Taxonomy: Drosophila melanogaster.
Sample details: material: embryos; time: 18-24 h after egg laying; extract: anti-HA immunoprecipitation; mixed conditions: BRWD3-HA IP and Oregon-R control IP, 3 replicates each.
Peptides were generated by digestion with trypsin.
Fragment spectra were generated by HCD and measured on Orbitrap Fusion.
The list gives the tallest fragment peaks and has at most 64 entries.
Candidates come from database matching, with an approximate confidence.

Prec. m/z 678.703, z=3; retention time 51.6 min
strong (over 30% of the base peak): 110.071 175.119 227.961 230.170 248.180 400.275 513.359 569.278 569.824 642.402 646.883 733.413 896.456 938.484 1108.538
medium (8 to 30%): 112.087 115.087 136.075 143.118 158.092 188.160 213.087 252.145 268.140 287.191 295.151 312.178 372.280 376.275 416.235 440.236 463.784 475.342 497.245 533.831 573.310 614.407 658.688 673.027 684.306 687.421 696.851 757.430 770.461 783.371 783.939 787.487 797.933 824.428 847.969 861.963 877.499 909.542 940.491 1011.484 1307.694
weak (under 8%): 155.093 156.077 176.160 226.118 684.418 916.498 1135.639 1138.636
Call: [+229.1629]-GILEQRPDIVDEQHR (high, 99%)
Modifications: a TMT 6/10/11-plex tag on the N-terminus
Matched intensity: 66%
Bonds covered: 14 of 14
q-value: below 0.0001
Observed mass: 2033.087 Da
Identified fragments:
y1+: 175.119
y2+: 312.178
y3+: 440.236
y4+: 569.278
y5+: 684.306
y6+: 783.371
y7+: 896.456
y8+: 1011.484
y9+: 1108.538
y11++: 696.851
b1+: 287.191
b2+: 400.275
b3+: 513.359
b4+: 642.402
b5+: 770.461
b6++: 463.784
b8+: 1138.636
b8++: 569.824
b11++: 733.413
b12++: 797.933
b13++: 861.963
y1-NH3+: 158.092
y2-NH3+: 295.151
y8-H2O++: 497.245
b6-NH3+: 909.542
a2+: 372.280
a4+: 614.407
precursor-NH3+++: 673.027
int(PD): 213.087
imm. H: 110.071
imm. R-NH3: 112.087
whole tag: 230.170